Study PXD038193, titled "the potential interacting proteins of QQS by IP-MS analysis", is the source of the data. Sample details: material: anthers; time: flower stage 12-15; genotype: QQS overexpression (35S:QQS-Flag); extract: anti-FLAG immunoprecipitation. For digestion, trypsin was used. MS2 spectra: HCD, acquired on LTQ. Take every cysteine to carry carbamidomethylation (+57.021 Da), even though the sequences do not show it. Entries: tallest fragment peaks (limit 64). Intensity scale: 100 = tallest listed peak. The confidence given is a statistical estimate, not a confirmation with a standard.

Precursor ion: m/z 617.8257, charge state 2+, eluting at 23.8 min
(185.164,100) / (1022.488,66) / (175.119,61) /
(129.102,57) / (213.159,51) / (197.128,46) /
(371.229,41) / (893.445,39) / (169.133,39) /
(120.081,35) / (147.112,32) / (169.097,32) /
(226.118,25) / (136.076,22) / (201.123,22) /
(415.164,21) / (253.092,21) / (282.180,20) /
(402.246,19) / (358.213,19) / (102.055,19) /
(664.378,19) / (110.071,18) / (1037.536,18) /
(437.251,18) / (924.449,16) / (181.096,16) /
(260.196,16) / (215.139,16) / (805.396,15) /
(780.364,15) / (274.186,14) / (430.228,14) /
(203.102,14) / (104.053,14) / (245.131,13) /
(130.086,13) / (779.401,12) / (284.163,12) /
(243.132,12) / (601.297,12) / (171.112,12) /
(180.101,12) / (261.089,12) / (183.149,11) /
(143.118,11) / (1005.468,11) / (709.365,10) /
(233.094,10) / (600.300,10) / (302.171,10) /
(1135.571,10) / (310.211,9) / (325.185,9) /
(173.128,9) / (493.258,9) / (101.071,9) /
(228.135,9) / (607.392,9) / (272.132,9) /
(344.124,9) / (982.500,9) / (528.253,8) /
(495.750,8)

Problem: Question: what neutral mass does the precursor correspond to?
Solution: By the relation M = (m/z − 1.00728) × 2, M is 1233.637 Da.

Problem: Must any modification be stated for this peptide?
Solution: No, none.

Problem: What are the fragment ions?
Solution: y1 175.119, y2 274.186, y3 437.251, y5 664.378, y6 779.401, y7 893.445, y8 1022.488, y9 1135.571, b2 213.159, y8-NH3 1005.468, a2 185.164, immonium E 102.055, immonium Y 136.076

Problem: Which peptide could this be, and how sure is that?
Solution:
  VLENDNLYVR: high

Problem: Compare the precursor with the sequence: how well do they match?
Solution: Computed m/z 617.8250, giving +1.2 ppm error.